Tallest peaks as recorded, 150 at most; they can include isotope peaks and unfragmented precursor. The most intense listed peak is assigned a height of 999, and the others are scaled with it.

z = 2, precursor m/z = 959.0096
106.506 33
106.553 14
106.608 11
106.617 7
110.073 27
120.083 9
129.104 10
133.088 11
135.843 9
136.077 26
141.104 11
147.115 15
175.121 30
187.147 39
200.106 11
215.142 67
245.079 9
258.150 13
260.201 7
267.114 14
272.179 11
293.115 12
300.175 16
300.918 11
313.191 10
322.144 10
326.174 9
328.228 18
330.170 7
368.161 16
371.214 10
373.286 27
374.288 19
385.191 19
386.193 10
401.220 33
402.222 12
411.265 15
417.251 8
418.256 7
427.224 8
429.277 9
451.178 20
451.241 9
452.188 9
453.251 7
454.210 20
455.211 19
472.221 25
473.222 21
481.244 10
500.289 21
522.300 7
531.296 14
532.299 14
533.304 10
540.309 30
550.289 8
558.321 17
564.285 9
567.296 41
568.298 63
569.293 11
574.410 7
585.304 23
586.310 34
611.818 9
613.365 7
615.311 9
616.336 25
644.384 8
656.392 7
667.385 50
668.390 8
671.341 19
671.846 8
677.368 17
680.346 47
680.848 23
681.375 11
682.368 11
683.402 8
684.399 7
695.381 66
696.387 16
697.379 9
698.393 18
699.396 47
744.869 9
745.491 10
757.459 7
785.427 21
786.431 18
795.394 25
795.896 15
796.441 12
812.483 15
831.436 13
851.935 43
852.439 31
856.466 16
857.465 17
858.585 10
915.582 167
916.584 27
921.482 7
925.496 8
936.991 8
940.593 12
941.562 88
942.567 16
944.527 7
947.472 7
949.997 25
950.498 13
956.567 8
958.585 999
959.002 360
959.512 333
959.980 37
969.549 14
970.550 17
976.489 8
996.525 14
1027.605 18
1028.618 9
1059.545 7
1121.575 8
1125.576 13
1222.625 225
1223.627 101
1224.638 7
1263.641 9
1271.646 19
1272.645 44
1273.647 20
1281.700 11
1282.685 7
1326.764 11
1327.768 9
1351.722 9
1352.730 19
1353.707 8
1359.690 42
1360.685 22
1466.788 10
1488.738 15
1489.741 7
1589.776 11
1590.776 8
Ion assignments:
- 175.121: y1+
- 451.241: y3+
- 697.379: y5+
- 796.441: y6+
- 925.496: y7+
- 996.525: y8+
- 1125.576: y9+
- 1222.625: y10+
- 611.818: y10++
- 1359.690: y11+
- 680.346: y11++
- 1488.738: y12+
- 744.869: y12++
- 1589.776: y13+
- 795.394: y13++
- 851.935: y14++
- 215.142: b2+
- 328.228: b3+
- 429.277: b4+
- 558.321: b5+
- 695.381: b6+
- 921.482: b8+
- 1121.575: b10+
- 1466.788: b13+
- 532.299: y4-H2O+
- 671.341: y11-H2O++
- 411.265: b4-H2O+
- 540.309: b5-H2O+
- 677.368: b6-H2O+
- 187.147: a2+
- 667.385: a6+
- 949.997: precursor-H2O++
- 959.002: precursor++
- 368.161: TEH internal
- 481.244: LTEH internal
- 110.073: imm(H)
- 120.083: imm(F)
- 533.304: y4-H2O+ isotope
- 668.390: a6+ isotope
- 671.846: y11-H2O++ isotope
- 680.848: y11++ isotope
- 696.387: b6+ isotope
- 795.896: y13++ isotope
- 852.439: y14++ isotope
- 950.498: precursor-H2O++ isotope
- 959.512: precursor++ isotope
- 1223.627: y10+ isotope
- 1224.638: y10+ 2nd isotope
- 1360.685: y11+ isotope
- 1489.741: y12+ isotope
- 1590.776: y13+ isotope
Leading candidate: TILTEHPEAEVFVFER
Reliability: confident
Modifications: none | Monoisotopic mass: 1915.9680 Da | Explained intensity: 42% | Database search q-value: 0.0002 | Source protein: FAD-dependent oxidoreductase (RAK27_07505, A0AAW9JV79) | Taxon: Carnobacterium maltaromaticum

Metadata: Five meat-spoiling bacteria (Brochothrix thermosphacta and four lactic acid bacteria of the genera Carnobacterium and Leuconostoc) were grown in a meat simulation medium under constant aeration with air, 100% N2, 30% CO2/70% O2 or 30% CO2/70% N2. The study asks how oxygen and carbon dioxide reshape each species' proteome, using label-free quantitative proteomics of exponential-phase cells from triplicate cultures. Experimental condition: material: bacterial cells; medium: meat simulation medium; time: exponential growth phase. Protease: trypsin. The measurements used Q Exactive HF-X as the mass spectrometer and HCD for fragmentation.